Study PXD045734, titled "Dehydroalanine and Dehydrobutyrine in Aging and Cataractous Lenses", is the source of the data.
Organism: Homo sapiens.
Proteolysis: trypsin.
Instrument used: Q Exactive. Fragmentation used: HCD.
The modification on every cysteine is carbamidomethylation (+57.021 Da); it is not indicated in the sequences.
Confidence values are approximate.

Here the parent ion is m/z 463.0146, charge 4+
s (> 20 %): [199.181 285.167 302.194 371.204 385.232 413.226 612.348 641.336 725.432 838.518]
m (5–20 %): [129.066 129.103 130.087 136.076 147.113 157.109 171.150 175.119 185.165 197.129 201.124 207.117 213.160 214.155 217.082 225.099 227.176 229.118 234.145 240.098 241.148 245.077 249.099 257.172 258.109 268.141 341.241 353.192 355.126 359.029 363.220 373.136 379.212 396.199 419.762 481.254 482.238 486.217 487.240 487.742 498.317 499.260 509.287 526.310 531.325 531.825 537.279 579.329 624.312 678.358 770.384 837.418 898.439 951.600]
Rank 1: RQQLDEQILLLQHSK (prob. 99%)
Mods: none
Theoretical neutral mass: 1848.0217 Da
Precursor error: +4.1 ppm
Explained intensity: 79%
Bonds covered: 13 of 14
Precursor neutral mass: 1848.029 Da
Annotation: 129.10 [y1-H2O], 130.09 [y1-NH3], 147.11 [y1], 199.18 [int. IL-CO], 201.12 [int. LD-CO], 207.12 [b3++], 217.08 [int. DE-CO], 225.10 [int. HS], 227.18 [int. IL], 229.12 [int. LD], 234.15 [y2], 240.10 [int. EQ-H2O], 245.08 [int. DE], 257.17 [a2], 258.11 [int. EQ], 268.14 [b2-NH3], 285.17 [b2], 353.19 [y3-H2O], 355.13 [int. DEQ-H2O], 363.22 [y6++], 371.20 [y3], 373.14 [int. DEQ], 379.21 [int. LQH], 385.23 [a3], 396.20 [b3-NH3], 413.23 [b3], 419.76 [y7++], 481.25 [y4-H2O], 482.24 [y4-NH3], 486.22 [int. QLDE], 498.32 [a4], 499.26 [y4], 509.29 [b4-NH3], 526.31 [b4], 531.33 [y9-H2O++], 531.83 [y9-NH3++], 612.35 [y5], 624.31 [b5-NH3], 641.34 [b5], 725.43 [y6], 770.38 [b6], 838.52 [y7], 898.44 [b7], 951.60 [y8]